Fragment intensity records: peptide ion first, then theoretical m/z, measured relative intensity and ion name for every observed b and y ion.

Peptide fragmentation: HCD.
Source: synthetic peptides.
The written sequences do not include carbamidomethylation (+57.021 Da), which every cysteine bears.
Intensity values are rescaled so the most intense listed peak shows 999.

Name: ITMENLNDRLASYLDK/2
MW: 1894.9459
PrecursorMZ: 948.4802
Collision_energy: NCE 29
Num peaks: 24
147.113 559 y(1)
215.139 320 b(2)
262.140 999 y(2)
375.224 410 y(3)
475.222 70 b(4)
538.287 230 y(4)
589.265 70 b(5)
625.319 330 y(5)
696.356 90 y(6)
711.373 220 y(12)^2+
775.894 100 y(13)^2+
841.414 430 y(14)^2+
891.938 559 y(15)^2+
965.541 280 y(8)
1080.568 60 y(9)
1194.611 220 y(10)
1200.604 100 b(10)
1271.641 280 b(11)
1307.695 80 y(11)
1358.673 280 b(12)
1421.738 210 y(12)
1521.737 210 b(13)
1634.821 210 b(14)
1749.848 110 b(15)

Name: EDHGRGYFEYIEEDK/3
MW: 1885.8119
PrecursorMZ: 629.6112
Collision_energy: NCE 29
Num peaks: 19
147.113 381 y(1)
262.140 761 y(2)
382.136 71 b(3)
391.182 262 y(3)
481.709 238 b(8)^2+
520.225 476 y(4)
546.231 583 b(9)^2+
618.277 107 y(9)^2+
627.762 428 b(10)^2+
633.309 547 y(5)
748.826 369 b(12)^2+
753.349 999 y(12)^2+
796.372 690 y(6)
815.343 83 b(7)
821.878 405 y(13)^2+
925.415 333 y(7)
1072.483 214 y(8)
1091.454 119 b(9)
1254.517 95 b(10)

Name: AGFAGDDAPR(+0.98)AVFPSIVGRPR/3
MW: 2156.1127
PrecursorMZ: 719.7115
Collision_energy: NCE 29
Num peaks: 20
129.066 20 b(2)
272.172 10 y(2)
276.134 500 b(3)
347.171 120 b(4)
404.193 20 b(5)
441.269 60 y(8)^2+
485.294 60 y(4)
514.804 70 y(9)^2+
519.220 20 b(6)
564.338 20 y(10)^2+
599.856 100 y(11)^2+
634.247 20 b(7)
726.925 659 y(13)^2+
762.444 430 y(14)^2+
819.957 230 y(15)^2+
877.471 270 y(16)^2+
881.532 60 y(8)
905.982 999 y(17)^2+
941.500 420 y(18)^2+
1028.600 20 y(9)

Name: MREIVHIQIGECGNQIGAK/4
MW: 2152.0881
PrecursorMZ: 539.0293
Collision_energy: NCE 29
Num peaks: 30
147.113 170 y(1)
218.150 70 y(2)
275.171 480 y(3)
336.520 20 b(8)^3+
374.215 20 b(9)^3+
383.705 150 b(6)^2+
388.255 310 y(4)
424.208 100 y(8)^2+
436.236 20 b(11)^3+
440.247 110 b(7)^2+
504.276 909 b(8)^2+
516.314 210 y(5)
530.276 90 b(4)
546.601 40 b(14)^3+
560.818 490 b(9)^2+
589.329 549 b(10)^2+
629.344 100 b(5)
630.357 260 y(6)
653.850 999 b(11)^2+
687.378 410 y(7)
733.866 200 b(12)^2+
762.377 150 b(13)^2+
762.883 140 y(14)^2+
766.403 110 b(6)
819.398 110 b(14)^2+
847.409 90 y(8)
879.487 140 b(7)
883.427 110 b(15)^2+
1007.545 20 b(8)
1120.630 20 b(9)

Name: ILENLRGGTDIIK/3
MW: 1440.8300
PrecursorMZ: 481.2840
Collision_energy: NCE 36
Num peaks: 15
147.113 999 y(1)
227.175 190 b(2)
260.197 509 y(2)
373.281 160 y(3)
486.795 20 y(9)^2+
488.308 20 y(4)
535.285 20 b(10)^2+
543.817 130 y(10)^2+
608.338 490 y(11)^2+
664.880 500 y(12)^2+
703.398 70 y(7)
859.500 20 y(8)
1069.564 759 b(10)
1086.627 40 y(10)
1182.648 160 b(11)

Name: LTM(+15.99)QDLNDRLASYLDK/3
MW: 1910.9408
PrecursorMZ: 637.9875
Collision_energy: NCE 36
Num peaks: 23
147.113 689 y(1)
215.139 320 b(2)
262.140 999 y(2)
362.174 20 b(3)
375.224 350 y(3)
483.274 130 y(8)^2+
538.287 160 y(4)
540.788 60 y(9)^2+
597.809 190 y(10)^2+
605.260 10 b(5)
625.319 220 y(5)
654.351 490 y(11)^2+
696.356 130 y(6)
711.865 460 y(12)^2+
775.894 589 y(13)^2+
849.412 250 y(14)^2+
899.936 110 y(15)^2+
965.541 70 y(8)
1080.568 40 y(9)
1194.611 70 y(10)
1307.695 50 y(11)
1422.722 60 y(12)
1550.781 10 y(13)

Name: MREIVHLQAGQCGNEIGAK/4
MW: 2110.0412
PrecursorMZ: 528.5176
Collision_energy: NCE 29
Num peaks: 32
147.113 110 y(1)
218.150 40 y(2)
275.171 430 y(3)
336.520 10 b(8)^3+
360.199 30 b(9)^3+
379.206 30 b(10)^3+
383.705 110 b(6)^2+
388.255 270 y(4)
417.191 10 b(3)
421.892 50 b(11)^3+
424.700 130 y(8)^2+
440.247 60 b(7)^2+
475.236 50 b(12)^3+
504.276 529 b(8)^2+
517.298 240 y(5)
530.276 20 b(4)
539.795 529 b(9)^2+
568.306 879 b(10)^2+
575.272 100 b(15)^3+
629.344 100 b(5)
631.341 300 y(6)
632.335 999 b(11)^2+
688.362 500 y(7)
712.350 80 b(12)^2+
740.861 120 b(13)^2+
741.860 40 y(14)^2+
766.403 90 b(6)
797.883 70 b(14)^2+
848.393 210 y(8)
862.404 70 b(15)^2+
879.487 100 b(7)
1007.545 20 b(8)